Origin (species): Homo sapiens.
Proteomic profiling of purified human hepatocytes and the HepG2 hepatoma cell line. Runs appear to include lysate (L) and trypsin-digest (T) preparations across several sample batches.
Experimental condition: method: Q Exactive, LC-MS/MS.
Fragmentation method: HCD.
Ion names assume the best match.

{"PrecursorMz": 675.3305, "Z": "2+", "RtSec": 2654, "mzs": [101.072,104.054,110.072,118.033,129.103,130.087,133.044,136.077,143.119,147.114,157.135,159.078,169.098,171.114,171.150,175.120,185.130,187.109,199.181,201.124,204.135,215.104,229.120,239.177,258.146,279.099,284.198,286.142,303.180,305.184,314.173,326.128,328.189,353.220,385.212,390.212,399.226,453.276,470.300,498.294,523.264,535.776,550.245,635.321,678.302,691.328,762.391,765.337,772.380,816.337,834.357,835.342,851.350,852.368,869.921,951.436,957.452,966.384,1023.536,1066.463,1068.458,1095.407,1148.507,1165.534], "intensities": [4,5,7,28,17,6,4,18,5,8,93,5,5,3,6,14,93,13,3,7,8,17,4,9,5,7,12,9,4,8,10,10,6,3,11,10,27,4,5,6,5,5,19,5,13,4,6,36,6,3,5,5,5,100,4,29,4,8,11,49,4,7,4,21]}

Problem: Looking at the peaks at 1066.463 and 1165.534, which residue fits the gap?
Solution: They sit 99.071 apart, and that matches valine (V) (residue mass 99.068).

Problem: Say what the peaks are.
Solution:
y(7): 852.368
a(2): 157.135
b(2): 185.130
y(9): 1066.463
y(6): 765.337
y(8): 951.436
b(4): 399.226
y(10): 1165.534
y(4): 550.245
int VN[Deamidated]: 215.104
y(1): 175.120
int VS: 187.109
y(5): 678.302
b(3): 284.198
int VN[Deamidated]V: 314.173
y(3): 390.212
int IVN[Deamidated]: 328.189
b(5): 498.294
a(5): 470.300
int VS-H2O: 169.098
y(7)-NH3: 835.342
y(7)-H2O: 834.357
imm C(cam): 133.044
y(10)-NH3: 1148.507
imm Q: 101.072
y(2): 303.180

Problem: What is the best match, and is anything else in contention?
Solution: AIVN[Deamidated]VSSQC[Carbamidomethyl]SQR
Certainty: almost certain, 99%

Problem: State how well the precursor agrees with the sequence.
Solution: Expected m/z 675.3275; deviation +4.4 ppm.

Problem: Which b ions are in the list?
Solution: b2, b3, b4 and b5.

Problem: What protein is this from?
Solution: L-xylulose reductase (DCXR, Q7Z4W1), residues 130 to 141.

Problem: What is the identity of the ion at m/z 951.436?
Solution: Identity of m/z 951.436: y(8) - the last 8 residues (VSSQCSQR), charge 1+.